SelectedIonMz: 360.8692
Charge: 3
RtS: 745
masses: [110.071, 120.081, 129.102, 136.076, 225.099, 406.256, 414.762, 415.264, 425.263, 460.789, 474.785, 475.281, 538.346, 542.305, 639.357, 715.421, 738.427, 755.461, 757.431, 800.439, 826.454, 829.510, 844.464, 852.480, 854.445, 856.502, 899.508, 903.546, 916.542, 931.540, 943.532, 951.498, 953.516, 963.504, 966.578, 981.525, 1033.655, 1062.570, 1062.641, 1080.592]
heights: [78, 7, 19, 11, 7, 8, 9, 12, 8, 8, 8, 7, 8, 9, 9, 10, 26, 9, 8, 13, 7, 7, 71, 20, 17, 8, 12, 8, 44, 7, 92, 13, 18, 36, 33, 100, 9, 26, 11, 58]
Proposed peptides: {"HSTPVRREV": "95%"}
Modified residues: none
Monoisotopic mass: 1079.5836 Da
Precursor error: +2.0 ppm
Bonds covered: 4 of 8
Species: Homo sapiens
Measured neutral mass: 1079.586 Da
Fragment annotation:
* 943.53 = y8
* 110.07 = H immonium
* 1080.59 = parent
* 963.50 = b8
* 738.43 = y6-NH3
* 542.31 = y4-NH3
* 755.46 = y6
* 856.50 = y7
* 225.10 = b2

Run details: Taxon: Homo sapiens. The sample: material: primary tumor tissue (colon); clinical group: colorectal adenocarcinoma; extract: HLA class I peptides (W6/32 immunoprecipitation). Enzyme field: none; sample not digested. Instrument | Orbitrap Ascend.